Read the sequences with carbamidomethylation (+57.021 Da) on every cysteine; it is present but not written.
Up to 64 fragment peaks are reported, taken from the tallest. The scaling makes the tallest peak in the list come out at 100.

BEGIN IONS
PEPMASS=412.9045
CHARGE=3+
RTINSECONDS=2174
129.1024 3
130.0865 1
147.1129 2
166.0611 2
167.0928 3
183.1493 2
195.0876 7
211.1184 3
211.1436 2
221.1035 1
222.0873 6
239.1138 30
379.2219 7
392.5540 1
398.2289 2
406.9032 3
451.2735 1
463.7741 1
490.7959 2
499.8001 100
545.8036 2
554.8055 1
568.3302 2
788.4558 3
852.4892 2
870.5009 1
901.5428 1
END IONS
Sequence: THPLWRLWK 99%
Mass error: -0.9 ppm | Share of listed intensity explained: 86% | Backbone bonds with an ion: 5 of 8 | Measured neutral mass: 1235.692 Da | Order not shown by the fragments: W5-W8
Annotation: 499.8001 [y(7)^2+] | 239.1138 [b(2)] | 379.2219 [y(8)^3+] | 788.4558 [y(5)] | 211.1184 [a(2)] | 406.9032 [precursor-H2O^3+] | 129.1024 [y(1)-H2O] | 852.4892 [int(PLWRLW)] | 183.1493 [int(PL-CO)] | 545.8036 [b(8)^2+] | 147.1129 [y(1)] | 211.1436 [int(PL)] | 568.3302 [y(8)^2+] | 901.5428 [y(6)] | 221.1035 [b(2)-H2O] | 130.0865 [y(1)-NH3] | 451.2735 [y(6)^2+]

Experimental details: Sample conditions: run type: standard. The technique used to fragment the peptides was HCD. Source: synthetic peptides.